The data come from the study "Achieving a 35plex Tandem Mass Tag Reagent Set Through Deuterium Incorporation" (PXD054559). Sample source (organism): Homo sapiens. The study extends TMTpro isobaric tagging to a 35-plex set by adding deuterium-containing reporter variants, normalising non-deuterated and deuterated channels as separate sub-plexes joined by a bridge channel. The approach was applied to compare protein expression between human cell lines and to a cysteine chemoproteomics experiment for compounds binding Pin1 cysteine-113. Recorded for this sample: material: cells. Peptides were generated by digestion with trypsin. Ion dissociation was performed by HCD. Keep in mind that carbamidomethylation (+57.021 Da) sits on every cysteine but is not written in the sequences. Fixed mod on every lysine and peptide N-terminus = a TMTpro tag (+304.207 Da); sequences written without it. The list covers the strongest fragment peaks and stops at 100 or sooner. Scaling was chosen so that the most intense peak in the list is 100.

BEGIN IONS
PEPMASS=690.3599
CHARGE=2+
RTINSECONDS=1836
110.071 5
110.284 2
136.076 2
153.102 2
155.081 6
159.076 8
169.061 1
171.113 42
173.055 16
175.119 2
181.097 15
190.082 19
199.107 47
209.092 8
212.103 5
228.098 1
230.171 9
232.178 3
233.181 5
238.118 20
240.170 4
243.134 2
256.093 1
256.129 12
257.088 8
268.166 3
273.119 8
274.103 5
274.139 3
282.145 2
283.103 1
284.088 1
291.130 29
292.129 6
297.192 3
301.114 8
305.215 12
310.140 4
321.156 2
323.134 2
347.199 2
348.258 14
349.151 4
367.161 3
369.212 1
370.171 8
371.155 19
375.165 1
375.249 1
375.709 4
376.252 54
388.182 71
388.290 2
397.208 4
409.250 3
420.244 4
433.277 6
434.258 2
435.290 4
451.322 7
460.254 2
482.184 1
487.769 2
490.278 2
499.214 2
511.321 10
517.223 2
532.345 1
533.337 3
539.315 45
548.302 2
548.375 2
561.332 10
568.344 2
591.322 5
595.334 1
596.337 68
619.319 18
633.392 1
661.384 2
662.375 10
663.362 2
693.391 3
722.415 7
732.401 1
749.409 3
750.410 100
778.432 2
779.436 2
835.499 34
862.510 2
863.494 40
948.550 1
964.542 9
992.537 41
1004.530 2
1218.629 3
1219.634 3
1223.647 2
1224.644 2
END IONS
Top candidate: AYGPGIEPTGN
Probability: 0.99
Alternative assignments: none
Modified residues: only the fixed ones
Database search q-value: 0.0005
From protein: Filamin-A (FLNA, P21333)
Taxon: Homo sapiens
Order not shown by the fragments: G10-N11
Annotated peaks:
190.082,y2
291.130,y3
388.182,y4
517.223,y5
376.252,b1
539.315,b2
596.337,b3
693.391,b4
750.410,b5
863.494,b6
992.537,b7
173.055,y2-NH3
273.119,y3-H2O
274.103,y3-NH3
370.171,y4-H2O
371.155,y4-NH3
499.214,y5-H2O
732.401,b5-H2O
348.258,a1
511.321,a2
568.344,a3
722.415,a5
835.499,a6
964.542,a7
155.081,GP internal
159.076,TG internal
171.113,GI internal
181.097,PT-H2O internal
199.107,PT internal
212.103,GPG internal
238.118,PTG-H2O internal
243.134,IE internal
256.129,PTG internal
268.166,PGI internal
375.165,YGPG internal
397.208,PGIE internal
136.076,imm Y
305.215,cleaved tag